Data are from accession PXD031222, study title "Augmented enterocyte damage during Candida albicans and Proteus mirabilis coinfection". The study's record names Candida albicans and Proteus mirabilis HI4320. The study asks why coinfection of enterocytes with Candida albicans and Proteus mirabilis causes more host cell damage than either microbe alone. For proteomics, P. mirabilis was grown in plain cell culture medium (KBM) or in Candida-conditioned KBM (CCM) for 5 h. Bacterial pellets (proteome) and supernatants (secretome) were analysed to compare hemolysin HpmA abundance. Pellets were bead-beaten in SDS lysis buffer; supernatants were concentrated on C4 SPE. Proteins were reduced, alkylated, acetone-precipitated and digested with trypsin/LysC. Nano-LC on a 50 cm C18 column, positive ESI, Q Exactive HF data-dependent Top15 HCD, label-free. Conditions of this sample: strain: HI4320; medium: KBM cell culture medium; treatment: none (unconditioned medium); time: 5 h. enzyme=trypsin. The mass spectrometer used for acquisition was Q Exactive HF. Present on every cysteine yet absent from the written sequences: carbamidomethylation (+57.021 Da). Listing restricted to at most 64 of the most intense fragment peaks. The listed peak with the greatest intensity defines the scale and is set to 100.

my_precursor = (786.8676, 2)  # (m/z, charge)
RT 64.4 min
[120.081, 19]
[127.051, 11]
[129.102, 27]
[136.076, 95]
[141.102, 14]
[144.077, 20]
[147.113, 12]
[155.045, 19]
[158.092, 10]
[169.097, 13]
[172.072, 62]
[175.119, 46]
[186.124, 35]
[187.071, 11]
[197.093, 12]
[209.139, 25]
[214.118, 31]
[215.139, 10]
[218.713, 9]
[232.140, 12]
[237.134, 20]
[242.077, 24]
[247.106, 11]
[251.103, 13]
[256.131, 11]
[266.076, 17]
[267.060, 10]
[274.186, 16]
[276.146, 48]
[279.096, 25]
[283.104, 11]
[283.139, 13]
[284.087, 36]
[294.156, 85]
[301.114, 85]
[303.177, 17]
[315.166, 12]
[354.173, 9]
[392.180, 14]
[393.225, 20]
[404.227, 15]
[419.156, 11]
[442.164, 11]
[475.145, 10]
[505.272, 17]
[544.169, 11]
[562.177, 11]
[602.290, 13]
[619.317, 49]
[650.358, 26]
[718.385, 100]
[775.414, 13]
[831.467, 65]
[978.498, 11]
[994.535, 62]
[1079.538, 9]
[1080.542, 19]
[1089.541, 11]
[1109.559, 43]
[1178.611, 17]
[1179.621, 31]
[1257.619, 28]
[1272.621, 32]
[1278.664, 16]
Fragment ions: [(136.076, "Y immonium"), (144.077, "a2"), (155.045, "b2-NH3"), (158.092, "y1-NH3"), (172.072, "b2"), (175.119, "y1"), (187.071, "int. GE"), (232.140, "y2"), (251.103, "int. YD-CO"), (279.096, "int. YD"), (283.104, "b3-H2O"), (284.087, "b3-NH3"), (301.114, "b3"), (303.177, "y3"), (392.180, "int. DYI"), (404.227, "y4"), (442.164, "int. YDY"), (505.272, "y5"), (562.177, "b5-NH3"), (602.290, "y6-NH3"), (619.317, "y6"), (718.385, "y7"), (831.467, "y8"), (994.535, "y9"), (1109.559, "y10"), (1272.621, "y11")]
What it could be:
  NGEYDYIVNTTAGR	99%
Molecular formula: C67H101N19O25
Monoisotopic mass: 1571.7216 Da
Error: -0.6 ppm
Matched intensity: 55%
Backbone bonds with an ion: 12 of 13
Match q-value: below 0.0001
From protein: Carbamoyl phosphate synthase large chain (carB, B4F2U1)
Location: 1007-1020
Taxon: Proteus mirabilis
Measured neutral mass: 1571.721 Da
Probably co-isolated: NVTPANAEMQIEVR, charge 2, m/z 786.40; its peaks: b2 214.118, y2 274.186, b3 315.166, y6 775.414, y9 1089.541, y11 1257.619